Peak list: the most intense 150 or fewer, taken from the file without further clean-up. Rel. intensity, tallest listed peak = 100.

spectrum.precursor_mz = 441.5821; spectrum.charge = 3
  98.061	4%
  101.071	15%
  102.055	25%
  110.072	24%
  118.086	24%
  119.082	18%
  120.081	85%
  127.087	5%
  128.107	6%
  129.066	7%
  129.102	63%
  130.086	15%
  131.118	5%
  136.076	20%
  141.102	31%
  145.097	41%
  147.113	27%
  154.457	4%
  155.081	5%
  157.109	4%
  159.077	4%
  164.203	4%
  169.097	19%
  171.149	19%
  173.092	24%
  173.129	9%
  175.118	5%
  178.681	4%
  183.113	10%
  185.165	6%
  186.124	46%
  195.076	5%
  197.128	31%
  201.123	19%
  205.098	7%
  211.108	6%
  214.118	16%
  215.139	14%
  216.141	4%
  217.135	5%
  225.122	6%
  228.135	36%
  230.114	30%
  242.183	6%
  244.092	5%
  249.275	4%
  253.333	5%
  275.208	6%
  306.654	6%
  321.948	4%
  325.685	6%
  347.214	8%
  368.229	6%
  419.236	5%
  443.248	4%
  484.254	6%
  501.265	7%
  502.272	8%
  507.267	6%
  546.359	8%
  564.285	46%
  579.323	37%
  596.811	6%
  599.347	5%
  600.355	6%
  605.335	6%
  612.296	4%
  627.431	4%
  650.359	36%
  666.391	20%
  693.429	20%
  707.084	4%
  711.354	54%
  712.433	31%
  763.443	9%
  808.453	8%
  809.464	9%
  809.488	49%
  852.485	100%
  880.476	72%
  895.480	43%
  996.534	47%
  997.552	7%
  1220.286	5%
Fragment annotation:
y1: 147.11
y2: 275.21
y5: 546.36
y6: 693.43
y6(2+): 347.21
y7: 808.45
y8: 895.48
y9: 996.53
y11(2+): 605.34
b2: 228.14
y1-H2O: 129.10
y1-NH3: 130.09
y11-NH3(2+): 596.81
b2-NH3: 211.11
b6-H2O: 612.30
imm(F): 120.08
Top hit: INVTSDFGTLKK (99%)
Theoretical neutral mass: 1321.7242 Da; Mass error: +0.2 ppm; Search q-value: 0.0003; From protein: Cytosol aminopeptidase domain-containing protein (NEMVEDRAFT_v1g189660, A7SGM8); Position in protein: 212-223; Organism: Nematostella vectensis; Order taken from the database: G8-L10

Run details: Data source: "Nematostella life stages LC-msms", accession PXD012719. In terms of species, the sample is from Nematostella vectensis. Digestion of the proteins employed trypsin. MS used: Q Exactive. Processing: isotope clusters collapsed and converted to charge 1; other peaks left as measured.